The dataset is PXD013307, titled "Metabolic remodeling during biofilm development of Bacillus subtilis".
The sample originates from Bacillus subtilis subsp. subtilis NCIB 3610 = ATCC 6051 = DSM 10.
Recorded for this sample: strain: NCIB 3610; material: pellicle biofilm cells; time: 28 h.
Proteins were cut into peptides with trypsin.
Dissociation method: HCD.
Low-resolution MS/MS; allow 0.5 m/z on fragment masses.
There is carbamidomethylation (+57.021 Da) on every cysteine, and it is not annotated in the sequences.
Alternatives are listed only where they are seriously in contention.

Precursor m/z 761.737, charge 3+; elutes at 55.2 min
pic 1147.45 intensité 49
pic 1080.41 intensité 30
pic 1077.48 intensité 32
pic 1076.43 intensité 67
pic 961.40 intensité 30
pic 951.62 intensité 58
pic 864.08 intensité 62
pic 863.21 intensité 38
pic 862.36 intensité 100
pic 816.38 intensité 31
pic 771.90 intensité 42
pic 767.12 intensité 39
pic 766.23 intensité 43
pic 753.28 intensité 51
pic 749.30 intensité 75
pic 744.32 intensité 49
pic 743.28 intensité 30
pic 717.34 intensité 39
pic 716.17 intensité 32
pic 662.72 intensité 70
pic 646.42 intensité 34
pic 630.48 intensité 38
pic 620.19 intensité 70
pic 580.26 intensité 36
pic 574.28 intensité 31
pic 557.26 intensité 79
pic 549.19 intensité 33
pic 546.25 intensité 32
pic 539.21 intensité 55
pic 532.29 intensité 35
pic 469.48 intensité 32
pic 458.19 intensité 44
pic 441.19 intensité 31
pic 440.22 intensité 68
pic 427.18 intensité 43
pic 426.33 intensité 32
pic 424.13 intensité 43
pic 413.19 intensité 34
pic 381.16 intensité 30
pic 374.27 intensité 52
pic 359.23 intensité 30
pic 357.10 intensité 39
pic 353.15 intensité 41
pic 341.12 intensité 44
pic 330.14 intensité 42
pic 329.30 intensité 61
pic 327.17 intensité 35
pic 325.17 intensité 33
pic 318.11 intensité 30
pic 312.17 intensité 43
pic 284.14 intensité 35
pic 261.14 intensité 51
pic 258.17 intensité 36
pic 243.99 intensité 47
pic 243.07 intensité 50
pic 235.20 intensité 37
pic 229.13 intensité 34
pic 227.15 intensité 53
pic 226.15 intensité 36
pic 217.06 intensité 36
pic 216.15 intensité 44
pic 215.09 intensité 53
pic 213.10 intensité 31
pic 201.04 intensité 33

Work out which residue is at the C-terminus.
Lysine, symbol K.

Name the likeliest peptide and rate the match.
1. VSGITVPSPVAQADVIEACLEK | secure, 99%

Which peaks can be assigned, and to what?
m/z 549.19: y4
m/z 620.19: y5
m/z 749.30: y6
m/z 862.36: y7
m/z 961.40: y8
m/z 1076.43: y9
m/z 1147.45: y10
m/z 771.90: y14^2
m/z 864.08: y16^2
m/z 357.10: b4
m/z 458.19: b5
m/z 557.26: b6
m/z 863.21: y7 iso1
m/z 1077.48: y9 iso1

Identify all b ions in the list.
b4, b5 and b6.

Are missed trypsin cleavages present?
No.